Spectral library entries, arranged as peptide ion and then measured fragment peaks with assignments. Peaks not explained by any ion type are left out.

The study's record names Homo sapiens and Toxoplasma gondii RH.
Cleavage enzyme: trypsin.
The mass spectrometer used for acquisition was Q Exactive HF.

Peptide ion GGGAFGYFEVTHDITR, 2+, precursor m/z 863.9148
120.0812 2 F immonium
136.0760 1 Y immonium
172.0719 2 b3
175.1195 2 y1
215.1153 3 a4
243.1096 2 b4
368.1612 1 internal FGY
389.2517 7 y3
419.2052 2 a6
447.1963 3 b6
467.2245 1 internal EVTH
487.2504 1 y4-NH3
497.2077 1 internal GYFE
504.2810 6 y4
559.2838 4 y9^2
582.2653 4 a7
592.2485 5 b7-H2O
610.2631 1 b7
624.3104 1 y5-NH3
641.3384 13 y5
669.3253 4 y11^2
724.3698 3 y6-H2O
739.3173 2 b8-H2O
742.3843 32 y6
742.8608 2 y12^2
841.4533 37 y7
952.4806 9 y8-H2O
970.5022 44 y8
1100.5416 4 y9-NH3
1117.5668 98 y9
1280.6305 44 y10
1337.6517 100 y11
1484.7140 35 y12
Match confidence: almost certain, 99%

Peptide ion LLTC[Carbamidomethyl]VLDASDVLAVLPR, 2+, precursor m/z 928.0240
175.1188 2 y1
199.1806 2 a2
227.1759 3 b2
260.1052 1 internal C[Carbamidomethyl]V
262.0858 2 internal TC[Carbamidomethyl]
272.1719 2 y2
328.2249 2 b3
361.1547 3 internal TC[Carbamidomethyl]V
385.2551 5 y3
484.3225 2 y4
555.3626 4 y5
569.3108 2 b5-H2O
587.3267 3 b5
668.4469 6 y6
767.5162 18 y7
882.5427 6 y8
969.5787 31 y9
1040.6158 37 y10
1155.6393 90 y11
1268.7238 100 y12
1367.7788 40 y13
1527.8062 19 y14
Match confidence: almost certain, 99%